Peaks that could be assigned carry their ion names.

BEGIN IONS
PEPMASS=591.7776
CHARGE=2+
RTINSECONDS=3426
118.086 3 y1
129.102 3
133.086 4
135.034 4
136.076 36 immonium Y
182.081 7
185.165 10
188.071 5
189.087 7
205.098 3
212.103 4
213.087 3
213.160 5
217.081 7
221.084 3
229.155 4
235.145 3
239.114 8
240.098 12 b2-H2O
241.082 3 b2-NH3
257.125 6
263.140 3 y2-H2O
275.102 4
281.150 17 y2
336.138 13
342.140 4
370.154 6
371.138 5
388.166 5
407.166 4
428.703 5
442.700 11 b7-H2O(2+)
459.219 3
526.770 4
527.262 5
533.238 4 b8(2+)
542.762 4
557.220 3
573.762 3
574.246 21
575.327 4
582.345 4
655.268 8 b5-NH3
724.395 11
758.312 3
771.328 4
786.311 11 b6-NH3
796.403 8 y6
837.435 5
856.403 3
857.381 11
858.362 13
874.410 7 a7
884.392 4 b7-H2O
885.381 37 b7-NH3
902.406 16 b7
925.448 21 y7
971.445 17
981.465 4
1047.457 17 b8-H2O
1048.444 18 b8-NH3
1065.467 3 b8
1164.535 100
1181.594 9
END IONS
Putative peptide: QEEERMVYV
Confidence in the match: almost certain, 98%
Molecular formula: C50H79N13O18S
Mass error: +1.7 ppm
Share of listed intensity explained: 40%
Bond coverage: 4 of 8
Taxon: Homo sapiens
Stretches of unproven order: Q1-E2, E4-V7

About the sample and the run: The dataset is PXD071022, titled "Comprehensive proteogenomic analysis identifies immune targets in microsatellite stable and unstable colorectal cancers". Organism: Homo sapiens. The sample: material: primary tumor tissue (large intestine); clinical group: mucinous adenocarcinoma; extract: HLA class I peptides (W6/32 immunoprecipitation). Note that the peptides were measured with no protease digestion. For these measurements the instrument was Orbitrap Ascend.